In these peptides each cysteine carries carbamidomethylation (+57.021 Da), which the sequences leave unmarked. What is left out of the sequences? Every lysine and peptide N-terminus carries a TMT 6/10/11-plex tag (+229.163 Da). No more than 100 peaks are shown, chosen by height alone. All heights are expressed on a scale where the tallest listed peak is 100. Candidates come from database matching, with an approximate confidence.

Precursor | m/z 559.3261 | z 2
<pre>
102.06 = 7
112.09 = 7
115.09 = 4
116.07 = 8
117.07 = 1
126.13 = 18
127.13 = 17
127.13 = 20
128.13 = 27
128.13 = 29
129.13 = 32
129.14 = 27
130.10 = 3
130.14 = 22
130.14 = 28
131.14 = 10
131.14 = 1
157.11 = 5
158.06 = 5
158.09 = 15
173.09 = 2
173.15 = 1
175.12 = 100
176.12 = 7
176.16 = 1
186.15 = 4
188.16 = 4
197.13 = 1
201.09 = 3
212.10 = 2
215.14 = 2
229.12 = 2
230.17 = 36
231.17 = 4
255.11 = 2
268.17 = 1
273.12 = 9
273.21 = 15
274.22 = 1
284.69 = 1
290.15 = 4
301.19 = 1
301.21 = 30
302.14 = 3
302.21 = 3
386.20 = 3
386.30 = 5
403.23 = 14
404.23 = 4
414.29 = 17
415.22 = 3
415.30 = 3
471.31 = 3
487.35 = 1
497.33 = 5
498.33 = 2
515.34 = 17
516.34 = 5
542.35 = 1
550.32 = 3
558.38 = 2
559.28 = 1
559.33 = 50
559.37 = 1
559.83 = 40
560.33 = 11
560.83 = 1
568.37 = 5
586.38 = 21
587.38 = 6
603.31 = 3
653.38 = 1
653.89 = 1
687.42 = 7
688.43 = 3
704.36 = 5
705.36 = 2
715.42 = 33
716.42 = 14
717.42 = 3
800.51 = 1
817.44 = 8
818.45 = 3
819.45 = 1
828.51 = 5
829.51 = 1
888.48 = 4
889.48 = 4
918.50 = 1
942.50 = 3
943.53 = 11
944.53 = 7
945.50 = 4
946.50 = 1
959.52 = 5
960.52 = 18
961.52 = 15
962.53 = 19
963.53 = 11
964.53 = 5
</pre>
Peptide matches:
1) ALTAEIDR	99%
Modified residues: only the fixed ones | Chemical formula: C45[13C]4H85N12[15N]O16 | Calculated mass: 1116.6342 Da | Precursor error: +3.1 ppm | Cleavages seen: 7 of 7 | Neutral mass: 1116.638 Da | Order not shown by the fragments: none
Identified fragments: 102.06 [imm(E)] | 112.09 [imm(R-NH3)] | 126.13 [reporter ion] | 127.13 [reporter ion] | 127.13 [reporter ion] | 128.13 [reporter ion] | 128.13 [reporter ion] | 129.13 [reporter ion] | 129.14 [reporter ion] | 130.14 [reporter ion] | 130.14 [reporter ion] | 131.14 [reporter ion] | 131.14 [reporter ion] | 157.11 [y1-H2O] | 158.09 [y1-NH3] | 173.09 [int(TA)] | 175.12 [y1] | 176.12 [y1 isotope] | 197.13 [int(LT-H2O)] | 201.09 [int(AE)] | 215.14 [int(LT)] | 229.12 [int(ID)] | 230.17 [whole tag] | 231.17 [whole tag isotope] | 273.12 [y2-NH3] | 273.21 [a1] | 274.22 [a1 isotope] | 290.15 [y2] | 301.21 [b1] | 302.14 [int(TAE)] | 302.21 [b1 isotope] | 386.20 [y3-NH3] | 386.30 [a2] | 403.23 [y3] | 404.23 [y3 isotope] | 414.29 [b2] | 415.22 [int(LTAE)] | 415.30 [b2 isotope] | 487.35 [a3] | 497.33 [b3-H2O] | 498.33 [b3-H2O isotope] | 515.34 [b3] | 516.34 [b3 isotope] | 550.32 [precursor-H2O 2+] | 558.38 [a4] | 559.33 [precursor 2+] | 559.83 [precursor 2+ isotope] | 560.33 [precursor 2+ 2nd isotope] | 560.83 [precursor 2+ 3rd isotope] | 568.37 [b4-H2O] | 586.38 [b4] | 587.38 [b4 isotope] | 603.31 [y5] | 687.42 [a5] | 688.43 [a5 isotope] | 704.36 [y6] | 705.36 [y6 isotope] | 715.42 [b5] | 716.42 [b5 isotope] | 717.42 [b5 2nd isotope] | 800.51 [a6] | 817.44 [y7] | 818.45 [y7 isotope] | 819.45 [y7 2nd isotope] | 828.51 [b6] | 829.51 [b6 isotope] | 943.53 [b7] | 944.53 [b7 isotope]

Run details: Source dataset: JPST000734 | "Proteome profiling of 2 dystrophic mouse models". The material is from Mus musculus. Recorded for this sample: strain: C57BL/6 background; material: tibialis anterior muscle; health: mixed: healthy and Duchenne muscular dystrophy models; multiplexed genotypes: wild type, mdx, mdx52 (3 mice each); fraction: IEF fraction 43. Proteolytic enzyme: trypsin. Fragment spectra were generated by HCD and measured on Q Exactive.